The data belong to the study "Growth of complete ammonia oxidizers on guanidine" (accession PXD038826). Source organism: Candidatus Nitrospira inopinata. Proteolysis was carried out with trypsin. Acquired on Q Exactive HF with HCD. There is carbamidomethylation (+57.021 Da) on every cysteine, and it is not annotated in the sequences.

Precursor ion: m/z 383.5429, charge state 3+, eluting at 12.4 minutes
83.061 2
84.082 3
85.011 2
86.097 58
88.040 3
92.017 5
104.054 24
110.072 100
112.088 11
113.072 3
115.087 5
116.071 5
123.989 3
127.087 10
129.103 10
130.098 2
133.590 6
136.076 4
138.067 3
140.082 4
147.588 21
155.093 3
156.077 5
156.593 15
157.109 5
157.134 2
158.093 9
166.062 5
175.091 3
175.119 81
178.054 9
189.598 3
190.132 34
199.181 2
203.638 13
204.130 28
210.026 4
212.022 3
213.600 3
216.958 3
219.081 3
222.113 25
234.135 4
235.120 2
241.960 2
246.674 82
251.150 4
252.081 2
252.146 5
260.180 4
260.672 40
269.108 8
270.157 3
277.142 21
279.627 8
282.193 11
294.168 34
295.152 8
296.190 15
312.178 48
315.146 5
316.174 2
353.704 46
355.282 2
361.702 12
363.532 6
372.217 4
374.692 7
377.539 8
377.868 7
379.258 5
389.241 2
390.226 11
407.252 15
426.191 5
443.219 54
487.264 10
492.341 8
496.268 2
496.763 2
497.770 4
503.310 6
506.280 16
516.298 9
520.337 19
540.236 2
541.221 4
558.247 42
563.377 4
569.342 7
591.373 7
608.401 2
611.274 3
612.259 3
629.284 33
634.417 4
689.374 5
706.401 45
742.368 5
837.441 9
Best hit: HRLLADMHR (confident)
Elemental formula: C48H81N19O12S; Monoisotopic mass: 1147.6033 Da; Mass error: +3.1 ppm; Intensity explained: 73%; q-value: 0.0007; Neutral mass: 1147.607 Da; Order taken from the database: none
Annotated peaks: {"imm. L/I": 86.097, "imm. D": 88.040, "imm. M": 104.054, "imm. H": 110.072, "imm. R-NH3": 112.088, "b2^2": 147.588, "y2^2": 156.593, "y1-H2O": 157.109, "y1-NH3": 158.093, "y1": 175.119, "b3^2": 204.130, "y3-NH3^2": 213.600, "y3^2": 222.113, "b4^2": 260.672, "internal-MH": 269.108, "b2-NH3": 277.142, "y4^2": 279.627, "b2": 294.168, "y2-NH3": 295.152, "b5^2": 296.190, "y2": 312.178, "y5^2": 315.146, "b6^2": 353.704, "prec-H2O^3": 377.539, "prec-NH3^3": 377.868, "a3": 379.258, "b3-H2O": 389.241, "b3-NH3": 390.226, "b3": 407.252, "y3-NH3": 426.191, "y3": 443.219, "a4": 492.341, "y8-NH3^2": 497.770, "b4-NH3": 503.310, "y8^2": 506.280, "b4": 520.337, "y4-H2O": 540.236, "y4-NH3": 541.221, "y4": 558.247, "a5": 563.377, "b5": 591.373, "y5-H2O": 611.274, "y5-NH3": 612.259, "y5": 629.284, "b6-NH3": 689.374, "b6": 706.401, "y6": 742.368, "b7": 837.441}